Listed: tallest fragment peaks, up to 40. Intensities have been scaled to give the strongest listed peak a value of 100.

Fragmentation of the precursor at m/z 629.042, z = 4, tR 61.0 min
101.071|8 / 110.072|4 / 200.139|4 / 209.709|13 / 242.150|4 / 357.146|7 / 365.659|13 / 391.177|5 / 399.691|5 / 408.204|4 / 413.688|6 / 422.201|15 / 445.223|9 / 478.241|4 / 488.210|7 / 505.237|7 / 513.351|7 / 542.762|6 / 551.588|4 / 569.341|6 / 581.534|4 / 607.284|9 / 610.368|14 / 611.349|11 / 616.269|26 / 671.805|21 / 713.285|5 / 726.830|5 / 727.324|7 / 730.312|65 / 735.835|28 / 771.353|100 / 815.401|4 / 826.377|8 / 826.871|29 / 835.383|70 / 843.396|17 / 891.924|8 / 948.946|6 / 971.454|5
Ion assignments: {"478.241": "y7++", "542.762": "y8++", "607.284": "y9++", "671.805": "y10++", "735.835": "y11++", "771.353": "y12++", "835.383": "y13++", "891.924": "y14++", "948.946": "y15++", "488.210": "b4", "616.269": "b5", "730.312": "b6", "365.659": "b6++", "843.396": "b7", "422.201": "b7++", "971.454": "b8", "726.830": "y11-H2O++", "727.324": "y11-NH3++", "826.871": "y13-NH3++", "713.285": "b6-NH3", "357.146": "b6-NH3++", "826.377": "b7-NH3", "413.688": "b7-NH3++", "815.401": "a7", "242.150": "internal LQ", "101.071": "immonium Q"}
Best candidate: DRDTQNLQAQEEEREFYNAR via the M+1 peak (0.90)
Formula: C103H158N34O40
Explained intensity: 83%
Organism: Homo sapiens
Residues the ladder does not order: D1-T4, R14-R20

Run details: The sample was obtained from Homo sapiens. Sample details: strain: U2OS; material: cells; extract: SUMO-modified peptides enriched; method: Q Exactive HF, unfractionated; fraction: unfractionated. The proteins underwent trypsin digestion. Dissociation method: HCD.